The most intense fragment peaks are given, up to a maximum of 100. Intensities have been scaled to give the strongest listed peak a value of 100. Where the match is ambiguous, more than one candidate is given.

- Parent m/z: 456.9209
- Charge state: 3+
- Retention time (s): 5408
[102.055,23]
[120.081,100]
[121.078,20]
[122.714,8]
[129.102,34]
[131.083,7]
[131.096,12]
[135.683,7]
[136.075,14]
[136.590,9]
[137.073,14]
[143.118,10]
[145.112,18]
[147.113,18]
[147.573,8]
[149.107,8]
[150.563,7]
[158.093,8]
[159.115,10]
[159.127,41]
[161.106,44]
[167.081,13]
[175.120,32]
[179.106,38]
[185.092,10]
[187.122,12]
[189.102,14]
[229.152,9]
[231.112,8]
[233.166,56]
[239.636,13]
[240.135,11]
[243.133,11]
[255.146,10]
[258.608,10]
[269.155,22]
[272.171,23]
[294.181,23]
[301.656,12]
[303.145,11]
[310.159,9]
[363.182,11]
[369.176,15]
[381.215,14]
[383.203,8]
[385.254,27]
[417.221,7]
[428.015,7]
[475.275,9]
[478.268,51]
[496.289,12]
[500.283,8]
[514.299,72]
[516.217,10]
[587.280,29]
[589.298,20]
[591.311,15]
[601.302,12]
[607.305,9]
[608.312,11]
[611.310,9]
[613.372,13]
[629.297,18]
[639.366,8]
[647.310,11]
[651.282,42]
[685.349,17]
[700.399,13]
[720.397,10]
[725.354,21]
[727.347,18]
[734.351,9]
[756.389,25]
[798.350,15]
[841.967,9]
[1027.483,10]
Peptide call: KLEAAGDAVELPR, 99%
Mods: none
Chemical formula: C59H101N17O20
Mass error: -0.0 ppm
Intensity explained: 20%
Cleavages seen: 6 of 12
Protein: Plastid lipid-associated protein/fibrillin conserved domain-containing protein (LOC112288559, A0A2K1JV15)
Observed mass: 1367.741 Da
Peak assignments: 175.120 -> y1, 272.171 -> y2, 136.590 -> y2(2+), 385.254 -> y3, 514.299 -> y4, 613.372 -> y5, 685.349 -> b7, 756.389 -> b8, 158.093 -> y1-17, 255.146 -> y2-17, 496.289 -> y4-18, 102.055 -> Imm-E

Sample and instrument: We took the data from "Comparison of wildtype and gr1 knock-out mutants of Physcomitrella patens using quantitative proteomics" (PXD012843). The origin of the sample is Physcomitrium patens. The proteins had been digested by trypsin. The spectra come from Q Exactive, and fragmentation was by HCD.